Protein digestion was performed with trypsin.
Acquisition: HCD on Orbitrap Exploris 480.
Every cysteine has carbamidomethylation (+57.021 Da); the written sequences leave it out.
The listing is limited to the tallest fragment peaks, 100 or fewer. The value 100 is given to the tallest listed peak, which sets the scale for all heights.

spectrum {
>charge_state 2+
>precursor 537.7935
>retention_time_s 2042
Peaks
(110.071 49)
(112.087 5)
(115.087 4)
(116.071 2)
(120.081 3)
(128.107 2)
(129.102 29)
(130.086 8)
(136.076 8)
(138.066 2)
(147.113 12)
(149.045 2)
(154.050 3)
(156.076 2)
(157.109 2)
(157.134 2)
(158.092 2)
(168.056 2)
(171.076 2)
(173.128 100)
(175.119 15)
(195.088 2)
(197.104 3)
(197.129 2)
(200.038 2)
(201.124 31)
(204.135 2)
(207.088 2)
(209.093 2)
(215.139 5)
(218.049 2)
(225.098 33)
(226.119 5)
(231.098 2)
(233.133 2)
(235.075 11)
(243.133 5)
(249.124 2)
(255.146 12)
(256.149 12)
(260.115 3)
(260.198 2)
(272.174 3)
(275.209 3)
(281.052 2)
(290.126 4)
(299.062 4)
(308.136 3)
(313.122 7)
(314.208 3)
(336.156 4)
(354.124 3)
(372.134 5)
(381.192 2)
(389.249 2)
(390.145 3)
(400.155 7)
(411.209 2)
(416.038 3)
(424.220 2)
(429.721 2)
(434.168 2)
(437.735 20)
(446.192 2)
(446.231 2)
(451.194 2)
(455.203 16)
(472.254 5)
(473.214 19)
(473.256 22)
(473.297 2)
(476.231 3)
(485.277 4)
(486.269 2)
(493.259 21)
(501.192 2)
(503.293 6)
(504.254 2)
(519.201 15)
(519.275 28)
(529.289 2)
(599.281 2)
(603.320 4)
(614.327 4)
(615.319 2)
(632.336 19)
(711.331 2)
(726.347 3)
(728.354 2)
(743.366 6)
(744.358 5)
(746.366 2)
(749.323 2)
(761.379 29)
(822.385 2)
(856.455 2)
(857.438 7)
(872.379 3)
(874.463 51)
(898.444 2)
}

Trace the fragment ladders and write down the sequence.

Precursor (2+) at m/z 537.7935: neutral mass 1073.572 Da.

Starting from water plus a proton (19.018), the y series reads from the C-terminus:
y1 147.113: +128.095 = K
y2 275.209: +128.096 = K
y3 389.249: +114.040 = N
y4 503.293: +114.044 = N
y5 632.336: +129.043 = E
y6 761.379: +129.043 = E
y7 874.463: +113.084 = L/I
From the last y ion to the intact peptide (MH+): 200.12 = a gap that fits L/I + S, or T + V (order open)

From a start of one proton (1.007), the b ions read from the N-terminal end:
b2 201.124: +200.117 = a gap that fits L/I + S, or T + V (order open)
b3 314.208: +113.084 = L/I

Result: [gap 200.117]LEENNKK, incomplete where a mass is shown. L = Leu or Ile.

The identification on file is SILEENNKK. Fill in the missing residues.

SI accounts for the 200.117 gap (calc. 200.116).
Whole peptide: calculated 1073.572 Da, measured 1073.572.

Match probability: 99%
Peaks accounted for:
  173.13 a_2
  874.46 y_7
  201.12 b_2
  129.10 y_1-H2O
  761.38 y_6
  437.74 y_7^2
  632.34 y_5
  147.11 y_1
  130.09 y_1-NH3
  857.44 y_7-NH3
  503.29 y_4
  743.37 y_6-H2O
  215.14 internal LE-CO
  243.13 internal LE
  744.36 y_6-NH3
  614.33 y_5-H2O
  314.21 b_3
  275.21 y_2
  381.19 y_6^2
  389.25 y_3
  486.27 y_4-NH3
  856.46 y_7-H2O